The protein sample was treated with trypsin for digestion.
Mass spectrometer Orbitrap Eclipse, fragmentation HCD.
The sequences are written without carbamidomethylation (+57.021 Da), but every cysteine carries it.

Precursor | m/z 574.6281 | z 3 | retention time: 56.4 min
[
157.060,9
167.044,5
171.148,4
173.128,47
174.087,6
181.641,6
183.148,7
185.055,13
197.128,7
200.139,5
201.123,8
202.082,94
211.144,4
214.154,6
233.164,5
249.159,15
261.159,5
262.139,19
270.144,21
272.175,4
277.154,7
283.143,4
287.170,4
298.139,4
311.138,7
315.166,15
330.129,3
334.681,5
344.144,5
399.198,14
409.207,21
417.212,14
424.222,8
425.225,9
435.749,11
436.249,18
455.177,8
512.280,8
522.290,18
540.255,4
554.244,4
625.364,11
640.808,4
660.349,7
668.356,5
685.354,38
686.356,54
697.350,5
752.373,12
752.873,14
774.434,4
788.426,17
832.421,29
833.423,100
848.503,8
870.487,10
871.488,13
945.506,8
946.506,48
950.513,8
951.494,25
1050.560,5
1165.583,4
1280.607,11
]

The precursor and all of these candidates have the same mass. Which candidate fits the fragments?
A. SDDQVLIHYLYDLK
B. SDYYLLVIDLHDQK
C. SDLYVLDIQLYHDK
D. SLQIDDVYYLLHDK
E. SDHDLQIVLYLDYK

SLQIDDVYYLLHDK, candidate D.

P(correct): 99%
Peaks accounted for: 262.14 [y2 +DK] | 399.20 [y3 +H] | 512.28 [y4 +L] | 625.36 [y5 +L] | 788.43 [y6 +Y] | 951.49 [y7 +Y] | 1050.56 [y8 +V] | 1165.58 [y9 +D] | 1280.61 [y10 +D] | 640.81 [y10²⁺] | 697.35 [y11²⁺ +I] | 201.12 [b2 +SL] | 752.37 [y12-H2O²⁺] | 752.87 [y12-NH3²⁺] | 173.13 [a2] | 330.13 [internal DDV] | 344.14 [internal IDD]
Probably co-isolated: SNIFYLFDK (2+), giving 202.08 [b2] | 315.17 [b3] | 409.21 [y3] | 522.29 [y4] | 685.35 [y5] | 832.42 [y6] | 945.51 [y7]